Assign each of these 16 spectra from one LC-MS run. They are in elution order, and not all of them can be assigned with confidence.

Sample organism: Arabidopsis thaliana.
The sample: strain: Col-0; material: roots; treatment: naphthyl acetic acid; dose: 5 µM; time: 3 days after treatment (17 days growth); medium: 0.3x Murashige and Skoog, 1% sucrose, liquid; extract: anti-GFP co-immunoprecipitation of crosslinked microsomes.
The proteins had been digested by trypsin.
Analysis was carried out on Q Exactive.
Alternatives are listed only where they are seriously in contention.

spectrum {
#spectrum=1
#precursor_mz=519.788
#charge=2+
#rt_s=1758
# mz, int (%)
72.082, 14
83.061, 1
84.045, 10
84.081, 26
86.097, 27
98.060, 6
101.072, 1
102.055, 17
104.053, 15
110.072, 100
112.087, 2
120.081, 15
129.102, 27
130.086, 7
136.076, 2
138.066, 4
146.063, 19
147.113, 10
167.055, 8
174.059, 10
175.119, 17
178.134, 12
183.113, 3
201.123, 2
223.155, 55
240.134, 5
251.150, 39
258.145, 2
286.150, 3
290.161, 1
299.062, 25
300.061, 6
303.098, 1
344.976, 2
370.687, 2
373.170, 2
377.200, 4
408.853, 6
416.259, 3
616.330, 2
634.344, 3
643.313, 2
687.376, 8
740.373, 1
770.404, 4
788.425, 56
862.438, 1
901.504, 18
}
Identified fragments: y1 (175.119); y3 (416.259); y5 (616.330); y6 (687.376); y7 (788.425); y8 (901.504); b2 (251.150); y2-NH3 (286.150); y7-H2O (770.404); a2 (223.155); int. TAAE (373.170); imm(E-H2O) (84.045); imm(L/I) (86.097); imm(Q) (101.072); imm(E) (102.055); imm(H) (110.072); imm(R-NH3) (112.087)
Matches:
1. HLTAAELQR [confident, 99%]
Mods: none
Chemical formula: C44H75N15O14
Cleavages seen: 6 of 8

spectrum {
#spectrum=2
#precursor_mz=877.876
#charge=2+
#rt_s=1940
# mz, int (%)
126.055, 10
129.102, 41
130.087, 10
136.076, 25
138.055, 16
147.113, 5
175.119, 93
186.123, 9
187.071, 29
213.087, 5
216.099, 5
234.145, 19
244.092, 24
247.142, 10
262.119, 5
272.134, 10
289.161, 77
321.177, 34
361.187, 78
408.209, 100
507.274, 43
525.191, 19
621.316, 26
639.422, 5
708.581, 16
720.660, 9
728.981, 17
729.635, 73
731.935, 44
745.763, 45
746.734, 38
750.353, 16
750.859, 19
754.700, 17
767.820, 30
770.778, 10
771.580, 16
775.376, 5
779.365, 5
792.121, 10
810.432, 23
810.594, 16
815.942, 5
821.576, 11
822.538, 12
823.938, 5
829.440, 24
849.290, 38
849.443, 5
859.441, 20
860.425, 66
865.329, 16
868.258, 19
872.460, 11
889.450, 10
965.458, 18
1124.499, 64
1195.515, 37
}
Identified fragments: y1 (147.113); y2 (234.145); y3 (321.177); y4 (408.209); y5 (507.274); y6 (621.316); y7 (750.353); y8 (849.443); y10 (1124.499); y11 (1195.515); b2 (216.099); y1-H2O (129.102); y1-NH3 (130.087); int. GGE (244.092)
Matches:
1. QSGGETAC[Carbamidomethyl]DVENVSSSK [confident, 99%]
Mods: carbamidomethylation on C8
Chemical formula: C67H111N21O32S
Cleavages seen: 11 of 16

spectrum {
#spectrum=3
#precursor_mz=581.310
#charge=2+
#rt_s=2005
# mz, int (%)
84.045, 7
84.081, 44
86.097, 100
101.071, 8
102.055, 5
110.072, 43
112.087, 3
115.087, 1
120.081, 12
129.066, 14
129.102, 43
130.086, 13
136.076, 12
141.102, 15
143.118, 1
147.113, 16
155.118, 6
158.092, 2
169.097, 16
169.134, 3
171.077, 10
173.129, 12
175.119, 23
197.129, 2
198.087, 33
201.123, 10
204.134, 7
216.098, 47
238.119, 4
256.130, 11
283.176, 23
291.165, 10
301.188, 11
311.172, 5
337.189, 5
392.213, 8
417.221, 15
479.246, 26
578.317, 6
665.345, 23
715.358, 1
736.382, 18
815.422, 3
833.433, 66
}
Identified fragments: y1 (147.113); y2 (204.134); y3 (291.165); y4 (392.213); y5 (479.246); y6 (578.317); y7 (665.345); y8 (736.382); y9 (833.433); y9++ (417.221); b2 (129.066); b3 (216.098); y1-H2O (129.102); y1-NH3 (130.086); y9-H2O (815.422); b3-H2O (198.087); b4-H2O (311.172); a2 (101.071); int. PA-CO (141.102); int. PA (169.097); int. SL-CO (173.129); int. SL (201.123); int. PAS-H2O (238.119); int. PAS (256.130); imm(K-NH3) (84.081); imm(L/I) (86.097)
Matches:
1. AGSLPASVSTSGK [confident, 99%]
Mods: none
Chemical formula: C48H84N14O19
Cleavages seen: 11 of 12

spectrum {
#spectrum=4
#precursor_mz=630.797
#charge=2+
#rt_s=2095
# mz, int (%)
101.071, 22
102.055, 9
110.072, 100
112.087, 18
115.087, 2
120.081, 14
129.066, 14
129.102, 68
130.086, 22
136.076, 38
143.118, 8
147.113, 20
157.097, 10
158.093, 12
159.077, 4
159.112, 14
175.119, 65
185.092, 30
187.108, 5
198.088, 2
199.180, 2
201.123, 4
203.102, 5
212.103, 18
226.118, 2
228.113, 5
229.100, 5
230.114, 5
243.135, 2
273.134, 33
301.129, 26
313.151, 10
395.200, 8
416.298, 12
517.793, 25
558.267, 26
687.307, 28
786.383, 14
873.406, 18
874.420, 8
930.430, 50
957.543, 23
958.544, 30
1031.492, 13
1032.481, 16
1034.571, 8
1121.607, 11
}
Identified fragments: y1 (175.119); y3 (395.200); y4 (558.267); y5 (687.307); y6 (786.383); y7 (873.406); y8 (930.430); y9 (1031.492); b2 (129.066); b3 (230.114); y1-NH3 (158.093); b3-H2O (212.103); b4-H2O (313.151); a2 (101.071); imm(E) (102.055); imm(R-NH3) (112.087); imm(Y) (136.076)
Matches:
1. GATTGSVEYGYR [confident, 99%]
Mods: none
Chemical formula: C54H81N15O20
Cleavages seen: 9 of 11

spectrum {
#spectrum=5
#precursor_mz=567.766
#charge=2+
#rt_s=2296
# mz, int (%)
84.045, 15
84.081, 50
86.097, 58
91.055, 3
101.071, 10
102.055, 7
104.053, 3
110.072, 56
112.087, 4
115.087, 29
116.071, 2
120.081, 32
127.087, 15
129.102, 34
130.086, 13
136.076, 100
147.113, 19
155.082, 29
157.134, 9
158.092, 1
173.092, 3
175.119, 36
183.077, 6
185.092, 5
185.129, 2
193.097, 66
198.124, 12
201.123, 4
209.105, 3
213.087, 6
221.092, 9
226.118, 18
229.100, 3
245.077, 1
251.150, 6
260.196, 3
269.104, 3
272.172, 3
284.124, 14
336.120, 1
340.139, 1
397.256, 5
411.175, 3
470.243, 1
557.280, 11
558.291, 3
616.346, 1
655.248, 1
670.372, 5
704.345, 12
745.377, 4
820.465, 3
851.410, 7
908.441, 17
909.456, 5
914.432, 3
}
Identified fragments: y1 (147.113); y2 (260.196); y3 (397.256); y6 (670.372); y8 (914.432); b2 (221.092); b3 (336.120); y1-H2O (129.102); y1-NH3 (130.086); a2 (193.097); int. AH (209.105); int. DE (245.077); int. HL (251.150); imm(E-H2O) (84.045); imm(K-NH3) (84.081); imm(L/I) (86.097); imm(E) (102.055); imm(M) (104.053); imm(H) (110.072); imm(Y) (136.076)
Matches:
1. GYDEAMAHLK [confident, 99%]
Mods: none
Chemical formula: C49H75N13O16S
Cleavages seen: 6 of 9

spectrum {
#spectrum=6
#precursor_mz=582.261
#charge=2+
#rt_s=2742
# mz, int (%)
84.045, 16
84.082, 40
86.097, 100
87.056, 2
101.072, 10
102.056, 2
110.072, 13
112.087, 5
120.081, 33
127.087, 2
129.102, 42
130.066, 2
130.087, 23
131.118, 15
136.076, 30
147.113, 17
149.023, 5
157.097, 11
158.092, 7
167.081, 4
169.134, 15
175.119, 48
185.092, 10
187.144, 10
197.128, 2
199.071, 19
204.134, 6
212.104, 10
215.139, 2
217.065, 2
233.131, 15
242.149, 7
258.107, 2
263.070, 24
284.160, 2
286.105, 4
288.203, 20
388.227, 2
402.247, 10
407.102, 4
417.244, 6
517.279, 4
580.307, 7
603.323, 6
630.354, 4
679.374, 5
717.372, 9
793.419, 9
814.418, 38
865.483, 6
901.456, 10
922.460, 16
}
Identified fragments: y1 (175.119); y2 (288.203); y3 (417.244); y4 (603.323); y5 (717.372); y6 (814.418); y7 (901.456); b2 (263.070); y1-NH3 (158.092); b2-CH4SO (199.071); b3-CH4SO (286.105); imm(E-H2O) (84.045); imm(L/I) (86.097); imm(N) (87.056); imm(E) (102.056); imm(R-NH3) (112.087)
Matches:
1. M[Oxidation]DSPNWELR [confident, 99%]
Mods: oxidation on M1
Chemical formula: C49H74N14O17S
Cleavages seen: 7 of 8

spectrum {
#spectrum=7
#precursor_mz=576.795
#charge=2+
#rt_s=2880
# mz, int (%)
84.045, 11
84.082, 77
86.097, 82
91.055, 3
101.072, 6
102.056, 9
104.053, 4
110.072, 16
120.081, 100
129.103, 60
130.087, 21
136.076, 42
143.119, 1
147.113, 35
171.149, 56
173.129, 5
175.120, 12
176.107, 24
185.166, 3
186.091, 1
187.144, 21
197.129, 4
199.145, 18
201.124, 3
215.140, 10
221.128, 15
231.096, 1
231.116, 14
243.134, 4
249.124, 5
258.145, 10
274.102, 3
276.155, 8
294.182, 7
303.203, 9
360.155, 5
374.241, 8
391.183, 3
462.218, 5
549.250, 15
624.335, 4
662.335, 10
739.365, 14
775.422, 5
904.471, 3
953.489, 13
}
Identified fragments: y1 (147.113); y2 (276.155); y3 (391.183); y4 (462.218); y5 (549.250); y6 (662.335); y7 (775.422); y8 (904.471); b2 (249.124); y1-H2O (129.103); y1-NH3 (130.087); y2-H2O (258.145); b2-H2O (231.116); b3-H2O (360.155); a2 (221.128); int. LS-CO (173.129); int. LS (201.124); int. EL-CO (215.140); int. TE (231.096); int. EL (243.134); int. SAD (274.102); imm(E-H2O) (84.045); imm(K-NH3) (84.082); imm(L/I) (86.097); imm(E) (102.056); imm(F) (120.081)
Matches:
1. FTELLSADEK [confident, 99%]
Mods: none
Chemical formula: C51H81N11O19
Cleavages seen: 8 of 9
Probably mixed in: VVTIDSYAGVK/2 at m/z 576.32, with b2 (199.145); y3 (303.203); y4 (374.241); y6 (624.335); y7 (739.365); y9 (953.489)

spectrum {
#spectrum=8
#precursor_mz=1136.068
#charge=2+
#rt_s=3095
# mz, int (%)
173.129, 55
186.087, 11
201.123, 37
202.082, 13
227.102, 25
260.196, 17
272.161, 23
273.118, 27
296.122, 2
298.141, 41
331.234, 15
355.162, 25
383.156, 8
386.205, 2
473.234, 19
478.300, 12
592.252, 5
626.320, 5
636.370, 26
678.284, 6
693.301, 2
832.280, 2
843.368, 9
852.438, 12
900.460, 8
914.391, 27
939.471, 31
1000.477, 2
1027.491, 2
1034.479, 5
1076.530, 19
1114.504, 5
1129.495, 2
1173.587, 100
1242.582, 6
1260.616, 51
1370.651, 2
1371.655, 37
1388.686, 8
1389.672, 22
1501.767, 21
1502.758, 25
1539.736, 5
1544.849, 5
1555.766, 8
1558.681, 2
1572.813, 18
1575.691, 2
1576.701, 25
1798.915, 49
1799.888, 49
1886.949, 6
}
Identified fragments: y2 (260.196); y3 (331.234); y4 (478.300); y6 (636.370); y8 (852.438); y9 (939.471); y10 (1076.530); y11 (1173.587); y12 (1260.616); y13 (1388.686); y14 (1501.767); y15 (1572.813); y17 (1798.915); y19++ (1000.477); b2 (201.123); b3 (272.161); b4 (386.205); b5 (473.234); y13-H2O (1370.651); y13-NH3 (1371.655); y15-NH3 (1555.766); y20-NH3++ (1027.491); a2 (173.129); int. AN (186.087); int. NS (202.082); int. PE (227.102); int. ANS (273.118); int. PEA (298.141); y14 isotope (1502.758)
Matches:
1. TVANSPEALQSPHSSESAFALK [confident, 99%]
Mods: none
Chemical formula: C98H155N27O35
Cleavages seen: 16 of 21

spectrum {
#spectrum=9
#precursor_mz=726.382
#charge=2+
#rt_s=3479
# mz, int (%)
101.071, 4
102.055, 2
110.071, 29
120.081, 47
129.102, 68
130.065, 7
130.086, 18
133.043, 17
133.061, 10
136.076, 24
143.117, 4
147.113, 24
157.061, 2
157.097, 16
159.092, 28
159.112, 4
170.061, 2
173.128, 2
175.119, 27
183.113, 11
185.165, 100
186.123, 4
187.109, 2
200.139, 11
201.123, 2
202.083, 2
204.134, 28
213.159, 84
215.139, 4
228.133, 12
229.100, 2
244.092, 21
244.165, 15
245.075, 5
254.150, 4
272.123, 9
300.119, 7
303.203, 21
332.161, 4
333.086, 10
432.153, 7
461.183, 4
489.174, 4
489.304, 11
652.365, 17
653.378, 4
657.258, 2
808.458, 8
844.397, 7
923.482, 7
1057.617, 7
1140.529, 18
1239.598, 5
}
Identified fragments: y1 (147.113); y2 (204.134); y3 (303.203); y5 (489.304); y6 (652.365); y8 (808.458); y9 (923.482); y11 (1140.529); y12 (1239.598); b2 (213.159); y1-H2O (129.102); y1-NH3 (130.086); y2-H2O (186.123); y2-NH3 (187.109); a2 (185.165); int. VG (157.097); int. DGV (272.123); int. GC[Carbamidomethyl]D (333.086); int. VGC[Carbamidomethyl]D (432.153); imm(C(cam)) (133.043); imm(Y) (136.076)
Matches:
1. VLVGC[Carbamidomethyl]DGVYSVVGK [confident, 99%]
Mods: carbamidomethylation on C5
Chemical formula: C64H106N16O20S
Cleavages seen: 9 of 13

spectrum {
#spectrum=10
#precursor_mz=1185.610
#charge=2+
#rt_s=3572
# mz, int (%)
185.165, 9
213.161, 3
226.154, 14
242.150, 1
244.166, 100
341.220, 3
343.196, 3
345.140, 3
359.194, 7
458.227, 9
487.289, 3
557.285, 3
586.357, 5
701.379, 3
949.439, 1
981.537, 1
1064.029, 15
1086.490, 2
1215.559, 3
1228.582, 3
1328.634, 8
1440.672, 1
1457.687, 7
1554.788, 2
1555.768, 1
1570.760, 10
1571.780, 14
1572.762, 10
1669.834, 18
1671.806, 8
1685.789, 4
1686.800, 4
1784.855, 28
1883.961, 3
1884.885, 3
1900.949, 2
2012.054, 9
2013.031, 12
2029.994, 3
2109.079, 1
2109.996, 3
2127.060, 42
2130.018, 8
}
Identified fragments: y2 (244.166); y3 (359.194); y4 (487.289); y5 (586.357); y6 (701.379); y13 (1571.780); y17 (2029.994); b2 (213.161); b3 (341.220); b5 (557.285); b13 (1554.788); b14 (1669.834); b15 (1784.855); b17 (2012.054); b18 (2127.060); b18++ (1064.029); y2-H2O (226.154); b18-NH3 (2109.996); a2 (185.165); int. LQ (242.150); int. LQT (343.196); int. QTD (345.140); int. LQTD (458.227)
Matches:
1. VLQTDIELEERVEDDVKDPK [leaning, 75%]
2. VLQTDLELEERVEDDVKDPK [doubtful, 25%]

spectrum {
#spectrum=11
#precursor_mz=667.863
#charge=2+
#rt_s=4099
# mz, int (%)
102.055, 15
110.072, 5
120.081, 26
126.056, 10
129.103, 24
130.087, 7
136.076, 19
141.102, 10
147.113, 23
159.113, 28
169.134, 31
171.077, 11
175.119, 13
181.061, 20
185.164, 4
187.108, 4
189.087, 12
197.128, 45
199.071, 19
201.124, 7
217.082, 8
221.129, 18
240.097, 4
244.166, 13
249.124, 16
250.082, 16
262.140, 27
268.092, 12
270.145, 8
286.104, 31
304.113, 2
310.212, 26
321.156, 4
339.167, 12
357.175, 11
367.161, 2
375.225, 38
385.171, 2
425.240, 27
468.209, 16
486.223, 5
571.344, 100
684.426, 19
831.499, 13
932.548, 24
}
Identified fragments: y1 (147.113); y2 (262.140); y3 (375.225); y5 (571.344); y6 (684.426); y7 (831.499); y8 (932.548); b2 (217.082); b3 (304.113); y1-H2O (129.103); y1-NH3 (130.087); b2-H2O (199.071); b3-H2O (286.104); b4-H2O (385.171); b5-H2O (486.223); a1 (102.055); a2 (189.087); int. SV-CO (159.113); int. PV-CO (169.134); int. SV (187.108); int. PV (197.128); int. VT (201.124); int. TF-CO (221.129); int. TF (249.124); int. LPV (310.212); int. PVID (425.240); imm(F) (120.081)
Matches:
1. ESSVTFLPVIDK [confident, 99%]
Mods: none
Chemical formula: C61H99N13O20
Cleavages seen: 9 of 11

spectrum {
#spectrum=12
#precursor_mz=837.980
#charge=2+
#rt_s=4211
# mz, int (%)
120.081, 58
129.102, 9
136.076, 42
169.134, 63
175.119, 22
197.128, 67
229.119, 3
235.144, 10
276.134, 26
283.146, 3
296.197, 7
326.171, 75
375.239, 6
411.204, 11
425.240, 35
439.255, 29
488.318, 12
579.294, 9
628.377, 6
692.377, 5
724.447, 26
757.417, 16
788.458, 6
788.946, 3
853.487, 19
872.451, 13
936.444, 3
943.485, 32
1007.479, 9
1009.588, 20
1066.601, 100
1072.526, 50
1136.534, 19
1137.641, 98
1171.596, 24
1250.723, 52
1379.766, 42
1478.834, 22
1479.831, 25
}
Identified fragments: y1 (175.119); y3 (375.239); y4 (488.318); y6 (724.447); y7 (853.487); y9 (1009.588); y10 (1066.601); y11 (1137.641); y12 (1250.723); y13 (1379.766); y14 (1478.834); b2 (197.128); b3 (296.197); b4 (425.240); a2 (169.134); int. VE (229.119); int. PVE (326.171); int. PVEL (439.255); y14 isotope (1479.831)
Matches:
1. VPVELAGGVEHVLSIR [confident, 99%]
Mods: none
Chemical formula: C75H127N21O22
Cleavages seen: 11 of 15
Probably mixed in: AGFYVEADELASM[Oxidation]VR/2 at m/z 837.39, with b3 (276.134); y5 (579.294); y6 (692.377); y8 (936.444); y9 (1007.479); y10 (1136.534)

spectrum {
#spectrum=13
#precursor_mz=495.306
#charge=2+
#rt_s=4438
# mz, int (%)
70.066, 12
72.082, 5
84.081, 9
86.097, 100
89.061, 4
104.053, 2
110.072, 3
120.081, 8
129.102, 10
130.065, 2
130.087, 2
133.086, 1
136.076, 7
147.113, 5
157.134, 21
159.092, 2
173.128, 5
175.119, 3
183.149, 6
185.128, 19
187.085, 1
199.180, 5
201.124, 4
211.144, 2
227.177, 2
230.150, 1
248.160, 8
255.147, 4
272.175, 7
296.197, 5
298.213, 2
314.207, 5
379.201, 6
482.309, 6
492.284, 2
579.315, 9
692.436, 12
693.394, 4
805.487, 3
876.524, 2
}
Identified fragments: y1 (147.113); y2 (248.160); y3 (379.201); y4 (492.284); y5 (579.315); y7 (805.487); y8 (876.524); b2 (185.128); b3 (298.213); y1-H2O (129.102); y1-NH3 (130.087); y2-H2O (230.150); a2 (157.134); int. LS-CO (173.128); int. LL-CO (199.180); int. LS (201.124); int. LL (227.177); int. LLS-H2O (296.197); int. LLS (314.207); imm(K-NH3) (84.081); imm(L/I) (86.097); imm(M) (104.053)
Matches:
1. LALLSLMTK [confident, 99%]
Mods: none
Chemical formula: C45H84N10O12S
Cleavages seen: 8 of 8

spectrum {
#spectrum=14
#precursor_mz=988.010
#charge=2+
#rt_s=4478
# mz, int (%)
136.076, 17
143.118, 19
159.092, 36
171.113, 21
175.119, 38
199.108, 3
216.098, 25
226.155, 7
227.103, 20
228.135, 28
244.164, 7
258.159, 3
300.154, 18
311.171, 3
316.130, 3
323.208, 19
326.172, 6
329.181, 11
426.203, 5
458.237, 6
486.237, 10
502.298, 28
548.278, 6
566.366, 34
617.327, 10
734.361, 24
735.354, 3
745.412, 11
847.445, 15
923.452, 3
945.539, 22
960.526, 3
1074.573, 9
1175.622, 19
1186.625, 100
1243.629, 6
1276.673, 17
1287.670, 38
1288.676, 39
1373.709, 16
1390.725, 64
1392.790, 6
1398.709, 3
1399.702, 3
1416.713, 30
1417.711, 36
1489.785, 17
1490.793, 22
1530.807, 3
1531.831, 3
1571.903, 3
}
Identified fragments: y1 (175.119); y4 (502.298); y5 (617.327); y6 (745.412); y8 (945.539); y9 (1074.573); y10 (1175.622); y11 (1276.673); y12 (1390.725); y13 (1489.785); b2 (171.113); b3 (300.154); b4 (486.237); y12-NH3 (1373.709); a2 (143.118); a4 (458.237); imm(W) (159.092); y13 isotope (1490.793)
Matches:
1. GLEWVNTTESLKDVIDR [confident, 99%]
Mods: none
Chemical formula: C86H139N23O30
Cleavages seen: 12 of 16
Probably mixed in: LNTNLETPEIIWNSATR/2 at m/z 986.51, with b2 (228.135); b3 (329.181); y5 (548.278); y6 (734.361); y7 (847.445); y8 (960.526); y10 (1186.625); y11 (1287.670); y12 (1416.713)

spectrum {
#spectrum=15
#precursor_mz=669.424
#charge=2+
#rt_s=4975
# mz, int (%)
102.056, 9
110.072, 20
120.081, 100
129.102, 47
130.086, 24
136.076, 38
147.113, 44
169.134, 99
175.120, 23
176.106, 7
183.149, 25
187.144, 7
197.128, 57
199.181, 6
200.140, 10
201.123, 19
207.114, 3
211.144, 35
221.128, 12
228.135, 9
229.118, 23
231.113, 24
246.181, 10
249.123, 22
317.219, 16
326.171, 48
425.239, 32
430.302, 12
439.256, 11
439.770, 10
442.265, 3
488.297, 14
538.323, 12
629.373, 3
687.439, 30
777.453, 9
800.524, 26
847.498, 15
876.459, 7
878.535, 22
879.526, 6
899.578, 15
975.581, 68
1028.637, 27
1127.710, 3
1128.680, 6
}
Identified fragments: y1 (147.113); y2 (246.181); y3 (317.219); y4 (430.302); y7 (687.439); y8 (800.524); y10 (1028.637); y11 (1127.710); b2 (211.144); b4 (439.256); b5 (538.323); y1-H2O (129.102); y1-NH3 (130.086); b8-H2O (777.453); a2 (183.149); int. PVE (326.171); int. PVEV (425.239); imm(E) (102.056)
Matches:
1. IPVEVIGSILAVK [confident, 99%]
Mods: none
Chemical formula: C63H112N14O17
Cleavages seen: 9 of 12

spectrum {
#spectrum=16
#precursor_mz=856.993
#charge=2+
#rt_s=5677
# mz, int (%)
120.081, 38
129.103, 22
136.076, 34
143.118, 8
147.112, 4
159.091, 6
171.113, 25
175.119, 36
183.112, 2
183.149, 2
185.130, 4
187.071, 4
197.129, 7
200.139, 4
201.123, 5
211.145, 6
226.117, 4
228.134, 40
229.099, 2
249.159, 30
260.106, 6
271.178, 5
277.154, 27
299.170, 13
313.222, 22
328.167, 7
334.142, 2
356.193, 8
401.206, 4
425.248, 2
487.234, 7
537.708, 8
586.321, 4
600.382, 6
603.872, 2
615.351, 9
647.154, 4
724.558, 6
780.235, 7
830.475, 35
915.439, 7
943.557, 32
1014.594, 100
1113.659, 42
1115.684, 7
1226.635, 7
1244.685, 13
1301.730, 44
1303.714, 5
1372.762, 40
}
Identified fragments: y1 (175.119); y6 (600.382); y8 (830.475); y9 (943.557); y10 (1014.594); y11 (1113.659); y13 (1301.730); y14 (1372.762); b2 (171.113); b3 (228.134); a2 (143.118); a3 (200.139); int. IA (185.130); int. AGM (260.106); int. GGIA (299.170); int. TEAV (401.206)
Matches:
1. IGGIAGMVALTEAVAIAR [confident, 99%]
Mods: none
Chemical formula: C75H133N21O22S
Cleavages seen: 10 of 17